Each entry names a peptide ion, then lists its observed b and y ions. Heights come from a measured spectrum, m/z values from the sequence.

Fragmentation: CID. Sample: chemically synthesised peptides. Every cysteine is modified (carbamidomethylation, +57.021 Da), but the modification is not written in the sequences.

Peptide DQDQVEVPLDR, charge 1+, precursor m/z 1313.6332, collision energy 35
1198.606 ... 100 = y10
955.521 ... 77 = y8
599.351 ... 25 = y5
1070.548 ... 9 = y9
500.283 ... 8 = y4
814.358 ... 4 = b7
827.462 ... 3 = y7
728.394 ... 3 = y6
715.289 ... 2 = b6
1024.495 ... 1 = b9
586.247 ... 1 = b5
1139.521 ... 1 = b10
487.178 ... 1 = b4
911.411 ... 1 = b8

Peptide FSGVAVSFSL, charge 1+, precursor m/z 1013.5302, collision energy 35
561.303 ... 100 = b6
882.436 ... 99 = b9
795.404 ... 90 = b8
648.335 ... 42 = b7
623.340 ... 19 = y6
462.235 ... 19 = b5
552.303 ... 18 = y5
779.430 ... 17 = y8
453.234 ... 5 = y4
722.408 ... 3 = y7
866.462 ... 3 = y9
292.129 ... 3 = b3
391.198 ... 2 = b4
366.202 ... 1 = y3

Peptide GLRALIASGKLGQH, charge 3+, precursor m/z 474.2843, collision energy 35
624.419 ... 100 = b6
633.388 ... 79 = b13^2+
695.456 ... 56 = b7
726.389 ... 51 = y7
363.698 ... 48 = y7^2+
454.241 ... 45 = y4
511.335 ... 44 = b5
399.217 ... 36 = y8^2+
156.077 ... 32 = y1
639.357 ... 32 = y6
582.336 ... 30 = y5
782.488 ... 25 = b8
341.157 ... 23 = y3
797.426 ... 22 = y8
839.510 ... 19 = b9
540.848 ... 17 = b11^2+
512.301 ... 15 = y10^2+
320.182 ... 10 = y6^2+
569.359 ... 10 = b12^2+
291.672 ... 8 = y5^2+
547.819 ... 7 = y11^2+
484.306 ... 6 = b10^2+
327.214 ... 5 = b3
391.748 ... 5 = b8^2+
398.251 ... 4 = b4
312.713 ... 4 = b6^2+
348.232 ... 3 = b7^2+
256.171 ... 3 = b5^2+
967.605 ... 2 = b10
420.259 ... 2 = b9^2+
284.135 ... 2 = y2
682.412 ... 2 = y13^2+
227.624 ... 2 = y4^2+
171.082 ... 1 = y3^2+
171.113 ... 1 = b2
910.510 ... 1 = y9
1137.710 ... 1 = b12
1080.689 ... 1 = b11

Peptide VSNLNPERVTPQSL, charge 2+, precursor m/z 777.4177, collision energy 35
1110.590 ... 100 = b10
444.245 ... 51 = y4
1026.558 ... 37 = y9
1009.543 ... 21 = b9
711.870 ... 20 = b13^2+
668.354 ... 18 = b12^2+
545.293 ... 13 = y5
1140.601 ... 12 = y10
528.278 ... 12 = b5
910.474 ... 5 = b8
414.235 ... 3 = b4
684.367 ... 2 = y12^2+
800.462 ... 2 = y7
754.373 ... 2 = b7
644.361 ... 2 = y6
727.884 ... 1 = y13^2+
301.151 ... 1 = b3
929.505 ... 1 = y8
1253.685 ... 1 = y11
1335.702 ... 1 = b12
555.799 ... 1 = b10^2+
604.325 ... 1 = b11^2+
627.346 ... 1 = y11^2+
347.193 ... 1 = y3
625.330 ... 1 = b6
513.783 ... 1 = y9^2+
1367.728 ... 1 = y12
1207.643 ... 1 = b11
465.256 ... 1 = y8^2+
570.804 ... 1 = y10^2+
505.275 ... 1 = b9^2+
219.134 ... 1 = y2

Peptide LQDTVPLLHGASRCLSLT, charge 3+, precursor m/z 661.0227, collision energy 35
870.459 ... 100 = y16^2+
712.888 ... 28 = y13^2+
812.946 ... 13 = y15^2+
242.150 ... 6 = b2
762.422 ... 6 = y14^2+
557.293 ... 4 = b5
931.501 ... 4 = b17^2+
357.177 ... 3 = b3
934.488 ... 3 = y17^2+
551.277 ... 2 = y10^2+
831.443 ... 2 = b15^2+
607.819 ... 1 = y11^2+
654.346 ... 1 = b6
458.225 ... 1 = b4
836.429 ... 1 = y7
874.959 ... 1 = b16^2+
1017.573 ... 1 = b9
593.296 ... 1 = y5
964.488 ... 1 = y9
573.319 ... 1 = b11^2+
880.514 ... 1 = b8
749.397 ... 1 = y6
774.901 ... 1 = b14^2+
694.886 ... 1 = b13^2+
509.290 ... 1 = b9^2+
907.467 ... 1 = y8
537.801 ... 1 = b10^2+
1101.547 ... 1 = y10
767.430 ... 1 = b7
482.748 ... 1 = y9^2+
433.266 ... 1 = y4
233.150 ... 1 = y2
1214.631 ... 1 = y11
375.202 ... 1 = y6^2+
320.182 ... 1 = y3
1074.594 ... 1 = b10

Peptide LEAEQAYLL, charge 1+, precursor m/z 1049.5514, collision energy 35
918.457 ... 100 = b8
805.373 ... 53 = b7
642.309 ... 12 = b6
571.272 ... 6 = b5
807.425 ... 5 = y7
607.345 ... 4 = y5
314.171 ... 2 = b3
443.214 ... 2 = b4
736.388 ... 1 = y6
936.467 ... 1 = y8
479.286 ... 1 = y4
408.249 ... 1 = y3

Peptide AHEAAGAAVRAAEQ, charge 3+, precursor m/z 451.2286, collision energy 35
603.305 ... 100 = b13^2+
538.783 ... 93 = b12^2+
276.119 ... 21 = y2
467.746 ... 16 = b10^2+
574.294 ... 13 = y5
503.265 ... 13 = b11^2+
389.696 ... 12 = b9^2+
340.162 ... 12 = b8^2+
147.076 ... 11 = y1
608.279 ... 8 = b7
679.316 ... 8 = b8
418.193 ... 7 = y4
673.363 ... 7 = y6
372.704 ... 6 = y7^2+
304.643 ... 4 = b7^2+
337.185 ... 4 = y6^2+
347.156 ... 4 = y3
537.242 ... 4 = b6
408.222 ... 2 = y8^2+
436.733 ... 2 = y9^2+
744.400 ... 2 = y7
572.291 ... 1 = y12^2+
480.220 ... 1 = b5
409.183 ... 1 = b4
209.103 ... 1 = b2
338.146 ... 1 = b3
472.251 ... 1 = y10^2+
778.384 ... 1 = b9
287.651 ... 1 = y5^2+
269.124 ... 1 = b6^2+
815.437 ... 1 = y8
205.095 ... 1 = b4^2+
934.485 ... 1 = b10
1005.522 ... 1 = b11
1076.560 ... 1 = b12

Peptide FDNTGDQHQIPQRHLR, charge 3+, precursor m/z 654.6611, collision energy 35
742.895 ... 100 = y12^2+
850.440 ... 72 = y14^2+
793.419 ... 48 = y13^2+
907.954 ... 31 = y15^2+
592.842 ... 22 = y9^2+
403.741 ... 21 = y6^2+
714.384 ... 16 = y11^2+
524.312 ... 16 = y8^2+
460.283 ... 12 = y7^2+
894.432 ... 9 = b15^2+
627.281 ... 6 = b11^2+
1156.502 ... 6 = b10
581.363 ... 6 = y4
478.193 ... 5 = b4
263.103 ... 5 = b2
915.359 ... 5 = b8
377.146 ... 4 = b3
425.262 ... 3 = y3
535.215 ... 3 = b5
1043.418 ... 3 = b9
522.213 ... 3 = b9^2+
578.755 ... 2 = b10^2+
806.474 ... 2 = y6
1047.617 ... 2 = y8
691.310 ... 2 = b12^2+
778.300 ... 2 = b7
355.214 ... 2 = y5^2+
291.185 ... 2 = y4^2+
919.558 ... 2 = y7
288.203 ... 2 = y2
769.361 ... 1 = b13^2+
458.183 ... 1 = b8^2+
709.422 ... 1 = y5
213.135 ... 1 = y3^2+
650.242 ... 1 = b6
1312.734 ... 1 = y10

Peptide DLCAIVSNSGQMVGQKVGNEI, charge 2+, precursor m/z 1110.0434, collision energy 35
844.452 ... 100 = y8
1044.496 ... 49 = b20^2+
1375.634 ... 43 = b13
943.521 ... 29 = y9
1547.748 ... 28 = y15
659.372 ... 26 = y6
1259.641 ... 20 = y12
1074.561 ... 19 = y10
672.339 ... 18 = b6
1276.566 ... 15 = b12
1787.878 ... 15 = b17
573.270 ... 13 = b5
1346.673 ... 12 = y13
1646.817 ... 12 = y16
1560.714 ... 12 = b15
1460.716 ... 10 = y14
894.443 ... 9 = b17^2+
960.445 ... 9 = b9
531.277 ... 7 = y5
460.186 ... 7 = b4
1688.809 ... 7 = b16
979.975 ... 7 = b19^2+
759.371 ... 6 = b7
1145.526 ... 6 = b11
1017.467 ... 5 = b10
787.431 ... 5 = y7
432.209 ... 4 = y4
880.454 ... 4 = y17^2+
995.988 ... 4 = y19^2+
1202.620 ... 4 = y11
1432.656 ... 4 = b14
873.413 ... 3 = b8
389.149 ... 2 = b3
1052.530 ... 2 = y20^2+
1759.901 ... 2 = y17
1844.899 ... 2 = b18
922.953 ... 2 = b18^2+
823.912 ... 1 = y16^2+
375.187 ... 1 = y3
774.378 ... 1 = y15^2+
1830.938 ... 1 = y18
730.862 ... 1 = y14^2+
1958.942 ... 1 = b19
1990.969 ... 1 = y19

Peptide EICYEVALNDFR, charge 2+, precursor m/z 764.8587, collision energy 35
735.378 ... 100 = y6
551.257 ... 72 = y4
664.341 ... 60 = y5
834.447 ... 41 = y7
643.795 ... 39 = y10^2+
978.460 ... 32 = b8
963.489 ... 29 = y8
865.376 ... 27 = b7
1126.553 ... 24 = y9
794.339 ... 22 = b6
322.187 ... 18 = y2
437.214 ... 15 = y3
695.271 ... 11 = b5
1286.583 ... 10 = y10
1092.503 ... 6 = b9
1207.530 ... 6 = b10
403.165 ... 5 = b3
566.228 ... 3 = b4
1354.598 ... 3 = b11
700.337 ... 2 = y11^2+
563.780 ... 1 = y9^2+
243.134 ... 1 = b2
368.193 ... 1 = y6^2+
482.248 ... 1 = y8^2+
1399.667 ... 1 = y11

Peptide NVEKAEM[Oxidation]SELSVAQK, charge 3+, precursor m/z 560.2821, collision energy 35
733.364 ... 100 = y13^2+
517.727 ... 18 = b9^2+
645.393 ... 18 = y6
532.309 ... 17 = y5
214.119 ... 9 = b2
574.269 ... 7 = b10^2+
542.293 ... 7 = b5
346.208 ... 5 = y3
445.277 ... 5 = y4
617.785 ... 4 = b11^2+
504.755 ... 4 = y9^2+
668.842 ... 4 = y12^2+
1034.446 ... 3 = b9
702.837 ... 3 = b13^2+
861.468 ... 3 = y8
671.336 ... 3 = b6
766.867 ... 3 = b14^2+
774.436 ... 3 = y7
409.689 ... 2 = b7^2+
323.200 ... 2 = y6^2+
431.237 ... 2 = y8^2+
782.898 ... 2 = y14^2+
818.371 ... 2 = b7
453.205 ... 1 = b8^2+
667.319 ... 1 = b12^2+
275.171 ... 1 = y2
387.721 ... 1 = y7^2+
343.161 ... 1 = b3
471.256 ... 1 = b4
604.795 ... 1 = y11^2+
223.142 ... 1 = y4^2+
905.403 ... 1 = b8
569.276 ... 1 = y10^2+
1137.546 ... 1 = y10
1008.503 ... 1 = y9
1234.562 ... 1 = b11

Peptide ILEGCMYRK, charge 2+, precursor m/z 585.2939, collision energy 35
943.412 ... 100 = y7
472.210 ... 77 = y7^2+
814.370 ... 73 = y6
528.752 ... 73 = y8^2+
227.175 ... 19 = b2
597.318 ... 15 = y4
757.348 ... 14 = y5
407.689 ... 14 = y6^2+
466.277 ... 13 = y3
573.270 ... 12 = b5
1023.475 ... 11 = b8
299.163 ... 11 = y4^2+
512.241 ... 7 = b8^2+
1056.496 ... 6 = y8
356.218 ... 6 = b3
704.311 ... 5 = b6
303.214 ... 4 = y2
379.178 ... 3 = y5^2+
413.239 ... 2 = b4
867.374 ... 1 = b7

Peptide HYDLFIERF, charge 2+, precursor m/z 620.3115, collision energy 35
939.493 ... 100 = y7
301.130 ... 45 = b2
1102.557 ... 41 = y8
824.466 ... 30 = y6
537.772 ... 29 = b8^2+
711.382 ... 24 = y5
529.241 ... 16 = b4
416.156 ... 15 = b3
564.314 ... 15 = y4
451.230 ... 10 = y3
322.187 ... 9 = y2
676.309 ... 7 = b5
789.393 ... 7 = b6
918.436 ... 6 = b7
356.195 ... 5 = y5^2+
1074.537 ... 1 = b8
551.782 ... 1 = y8^2+
470.250 ... 1 = y7^2+
395.200 ... 1 = b6^2+
265.124 ... 1 = b4^2+

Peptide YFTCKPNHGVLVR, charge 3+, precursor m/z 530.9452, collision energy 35
640.848 ... 100 = y11^2+
590.324 ... 14 = y10^2+
714.382 ... 14 = y12^2+
311.139 ... 9 = b2
543.361 ... 8 = y5
510.309 ... 8 = y9^2+
486.340 ... 3 = y4
446.262 ... 3 = y8^2+
340.714 ... 3 = y6^2+
891.516 ... 3 = y8
387.271 ... 3 = y3
412.187 ... 3 = b3
553.248 ... 2 = b9^2+
602.782 ... 1 = b10^2+
659.324 ... 1 = b11^2+
680.420 ... 1 = y6
700.312 ... 1 = b5
708.858 ... 1 = b12^2+
175.119 ... 1 = y1
911.408 ... 1 = b7
272.184 ... 1 = y5^2+
572.217 ... 1 = b4
274.187 ... 1 = y2
794.463 ... 1 = y7
456.208 ... 1 = b7^2+
797.365 ... 1 = b6
1019.611 ... 1 = y9
399.186 ... 1 = b6^2+
1048.467 ... 1 = b8